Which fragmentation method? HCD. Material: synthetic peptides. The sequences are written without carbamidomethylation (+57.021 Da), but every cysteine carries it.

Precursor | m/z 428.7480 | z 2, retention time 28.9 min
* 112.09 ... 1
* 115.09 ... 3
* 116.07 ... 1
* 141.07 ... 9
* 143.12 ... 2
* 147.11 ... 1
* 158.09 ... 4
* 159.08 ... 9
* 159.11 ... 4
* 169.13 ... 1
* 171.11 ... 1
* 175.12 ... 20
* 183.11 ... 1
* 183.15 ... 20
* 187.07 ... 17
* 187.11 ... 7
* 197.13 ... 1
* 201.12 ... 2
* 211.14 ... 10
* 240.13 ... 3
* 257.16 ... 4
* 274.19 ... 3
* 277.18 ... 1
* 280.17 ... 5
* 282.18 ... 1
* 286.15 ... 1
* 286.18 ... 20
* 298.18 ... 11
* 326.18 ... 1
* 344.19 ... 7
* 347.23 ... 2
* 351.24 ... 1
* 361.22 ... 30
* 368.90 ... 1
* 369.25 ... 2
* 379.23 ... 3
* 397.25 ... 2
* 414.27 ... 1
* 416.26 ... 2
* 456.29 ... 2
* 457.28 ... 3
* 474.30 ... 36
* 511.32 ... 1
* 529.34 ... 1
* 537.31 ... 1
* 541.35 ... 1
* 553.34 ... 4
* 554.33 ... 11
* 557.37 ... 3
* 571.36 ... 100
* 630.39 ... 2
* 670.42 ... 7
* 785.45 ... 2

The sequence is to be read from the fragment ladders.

A neutral mass of 855.481 Da follows from the precursor at m/z 428.7480 with charge 2+.

y series, reading in from the C-terminus, initial value water plus a proton (19.018):
y1 175.12: +156.10 = R
y2 274.19: +99.07 = V
y3 361.22: +87.03 = S
y4 474.30: +113.08 = L/I
y5 571.36: +97.06 = P
y6 670.42: +99.06 = V
y7 785.45: +115.03 = D
Final y -> MH+: 71.04 = A

With a calculated mass of 855.481 Da, ADVPLSVR is the matched peptide. The mass differences alone cannot distinguish L from I.

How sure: 99%
Annotated peaks:
112.09  immonium R-NH3
158.09  y1-NH3
159.08  a2
159.11  internal SV-CO
169.13  internal VP-CO
175.12  y1
183.11  internal LS-H2O
183.15  internal PL-CO
187.07  b2
187.11  internal SV
197.13  internal VP
201.12  internal LS
211.14  internal PL
257.16  y2-NH3
274.19  y2
277.18  y5-H2O^2
280.17  internal PLS-H2O
286.18  y5^2
298.18  internal PLS
344.19  y3-NH3
361.22  y3
397.25  internal VPLS
456.29  y4-H2O
457.28  y4-NH3
474.30  y4
553.34  y5-H2O
554.33  y5-NH3
571.36  y5
670.42  y6
785.45  y7